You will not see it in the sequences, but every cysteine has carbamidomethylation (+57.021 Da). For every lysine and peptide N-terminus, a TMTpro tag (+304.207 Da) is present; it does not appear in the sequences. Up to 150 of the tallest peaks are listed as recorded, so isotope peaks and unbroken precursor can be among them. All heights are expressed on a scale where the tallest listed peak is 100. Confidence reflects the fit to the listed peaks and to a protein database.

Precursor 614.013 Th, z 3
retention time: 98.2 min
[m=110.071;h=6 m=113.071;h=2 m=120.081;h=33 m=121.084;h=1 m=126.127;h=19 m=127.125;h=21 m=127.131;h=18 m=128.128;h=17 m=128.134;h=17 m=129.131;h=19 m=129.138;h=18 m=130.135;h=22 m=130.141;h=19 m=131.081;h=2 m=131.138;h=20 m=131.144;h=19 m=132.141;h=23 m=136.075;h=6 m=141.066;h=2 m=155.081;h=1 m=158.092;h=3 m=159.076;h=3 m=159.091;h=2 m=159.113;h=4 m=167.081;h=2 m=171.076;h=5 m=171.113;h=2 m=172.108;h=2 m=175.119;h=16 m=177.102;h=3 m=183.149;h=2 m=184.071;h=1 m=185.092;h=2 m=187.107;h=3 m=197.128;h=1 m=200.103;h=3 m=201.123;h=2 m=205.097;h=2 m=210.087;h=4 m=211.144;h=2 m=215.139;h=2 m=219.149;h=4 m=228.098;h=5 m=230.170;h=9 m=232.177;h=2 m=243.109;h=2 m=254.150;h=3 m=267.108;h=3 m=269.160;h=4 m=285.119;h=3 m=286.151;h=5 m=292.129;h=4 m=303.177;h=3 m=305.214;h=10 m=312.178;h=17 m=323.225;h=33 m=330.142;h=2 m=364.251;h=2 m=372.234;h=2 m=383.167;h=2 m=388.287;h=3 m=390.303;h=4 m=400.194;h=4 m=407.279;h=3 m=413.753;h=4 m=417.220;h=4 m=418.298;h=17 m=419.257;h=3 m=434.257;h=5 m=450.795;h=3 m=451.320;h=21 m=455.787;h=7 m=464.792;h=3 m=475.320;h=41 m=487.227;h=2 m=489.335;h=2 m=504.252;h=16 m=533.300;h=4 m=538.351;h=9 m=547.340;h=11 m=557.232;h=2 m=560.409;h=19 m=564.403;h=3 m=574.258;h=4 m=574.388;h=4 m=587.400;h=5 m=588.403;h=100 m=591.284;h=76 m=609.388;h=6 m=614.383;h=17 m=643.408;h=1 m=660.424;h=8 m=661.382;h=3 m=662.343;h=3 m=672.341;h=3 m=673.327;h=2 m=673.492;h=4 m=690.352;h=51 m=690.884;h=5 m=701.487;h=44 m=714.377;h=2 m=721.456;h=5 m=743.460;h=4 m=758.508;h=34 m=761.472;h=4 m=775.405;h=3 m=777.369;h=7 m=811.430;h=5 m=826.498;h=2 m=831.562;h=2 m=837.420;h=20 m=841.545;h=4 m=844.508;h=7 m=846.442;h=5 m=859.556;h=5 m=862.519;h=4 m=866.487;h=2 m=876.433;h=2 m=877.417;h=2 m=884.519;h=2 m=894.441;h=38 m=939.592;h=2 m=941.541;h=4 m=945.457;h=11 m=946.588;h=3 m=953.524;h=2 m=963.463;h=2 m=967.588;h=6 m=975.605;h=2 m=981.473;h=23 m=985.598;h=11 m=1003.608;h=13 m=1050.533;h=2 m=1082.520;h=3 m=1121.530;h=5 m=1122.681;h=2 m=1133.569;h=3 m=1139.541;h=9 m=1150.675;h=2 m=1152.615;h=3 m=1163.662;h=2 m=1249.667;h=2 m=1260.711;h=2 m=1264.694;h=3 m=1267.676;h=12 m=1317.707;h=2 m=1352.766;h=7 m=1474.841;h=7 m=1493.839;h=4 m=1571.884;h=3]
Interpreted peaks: 175.12 y1; 303.18 y2; 417.22 y3; 504.25 y4; 591.28 y5; 690.35 y6; 837.42 y7; 894.44 y8; 981.47 y9; 1082.52 y10; 1139.54 y11; 418.30 b1; 475.32 b2; 588.40 b3; 701.49 b4; 758.51 b5; 859.56 b6; 946.59 b7; 1003.61 b8; 1150.68 b9; 158.09 y1-NH3; 286.15 y2-NH3; 400.19 y3-NH3; 487.23 y4-NH3; 574.26 y5-NH3; 672.34 y6-H2O; 673.33 y6-NH3; 876.43 y8-H2O; 877.42 y8-NH3; 963.46 y9-H2O; 1121.53 y11-H2O; 841.55 b6-H2O; 985.60 b8-H2O; 390.30 a1; 560.41 a3; 673.49 a4; 831.56 a6; 1122.68 a9; 131.08 int GT-CO; 141.07 int GT-H2O; 159.08 int GT; 159.11 int VS-CO; 171.11 int GL; 177.10 int GF-CO; 187.11 int VS; 205.10 int GF; 243.11 int NQ; 292.13 int SGF; 330.14 int SNQ; 120.08 imm(F); 305.21 tag ion; 126.13 tag reporter; 127.13 tag reporter; 127.13 tag reporter; 128.13 tag reporter; 128.13 tag reporter; 129.13 tag reporter; 129.14 tag reporter; 130.14 tag reporter; 130.14 tag reporter; 131.14 tag reporter; 131.14 tag reporter; 132.14 tag reporter; 121.08 imm(F) M+1
Potential peptides: {"LGLLGTSGFVSSNQR": "99%"}
Modifications: only the fixed ones
Elemental formula: C74[13C]7H135N21[15N]2O25
Monoisotopic mass: 1839.0175 Da
Intensity explained: 69%
Bond coverage: 14 of 14
Precursor neutral mass: 1839.017 Da
Order taken from the database: none
Probably mixed in: ELLTTLQEASK (3+), giving 451.32 y1; 538.35 y2; 547.34 b2; 609.39 y3; 660.42 b3; 761.47 b4; 862.52 b5; 866.49 y5; 975.61 b6

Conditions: The origin of the sample is Mus musculus. Sample conditions: material: chondrocytes; extract: total protein (unenriched); fraction: 09. Protein cleavage by trypsin. The spectra were recorded on Orbitrap Fusion Lumos.